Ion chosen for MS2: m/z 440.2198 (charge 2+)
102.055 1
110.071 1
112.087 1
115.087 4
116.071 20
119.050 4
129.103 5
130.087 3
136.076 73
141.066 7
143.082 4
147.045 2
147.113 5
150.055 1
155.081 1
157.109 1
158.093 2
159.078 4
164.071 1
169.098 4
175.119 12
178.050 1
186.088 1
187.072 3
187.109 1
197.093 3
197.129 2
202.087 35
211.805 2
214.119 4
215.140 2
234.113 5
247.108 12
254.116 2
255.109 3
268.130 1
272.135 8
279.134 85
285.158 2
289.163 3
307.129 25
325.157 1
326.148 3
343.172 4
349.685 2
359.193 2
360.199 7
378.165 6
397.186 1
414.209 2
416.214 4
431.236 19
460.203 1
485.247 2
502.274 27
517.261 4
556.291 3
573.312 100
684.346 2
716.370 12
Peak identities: y1 +R (175.119), y2 +N (289.163), y3 +A (360.199), y4 +A (431.236), y5 +A (502.274), y6 +A (573.312), y7 +E[Methyl] (716.370), b2 +YE[Methyl] (307.129), b3 +A (378.165), y1-H2O (157.109), y1-NH3 (158.093), y2-NH3 (272.135), y3-NH3 (343.172), y4-NH3 (414.209), y5-NH3 (485.247), y7-H2O++ (349.685), a2 (279.134), int AA-CO (115.087), int AA (143.082), int AN (186.088), int AAA (214.119), int AAAA (285.158), imm. R-NH3 (112.087), imm. Y (136.076)
Possible peptides: {"YE[Methyl]AAAANR": "90%"}
Modified residues: methylation on E2 | Molecular formula: C37H58N12O13 | Precursor mass error: +0.5 ppm | Matched intensity: 73% | Bonds covered: 7 of 7 | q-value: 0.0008 | From protein: Diaminopimelate decarboxylase (lysA, P23630) | Protein positions: 338-345 | Observed mass: 878.425 Da | Order not shown by the fragments: none

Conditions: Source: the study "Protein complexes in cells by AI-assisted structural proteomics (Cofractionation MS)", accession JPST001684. The biological material was derived from Bacillus subtilis subsp. subtilis str. 168. Sample details: strain: 168. Cleaved with trypsin. For these measurements the instrument was Q Exactive.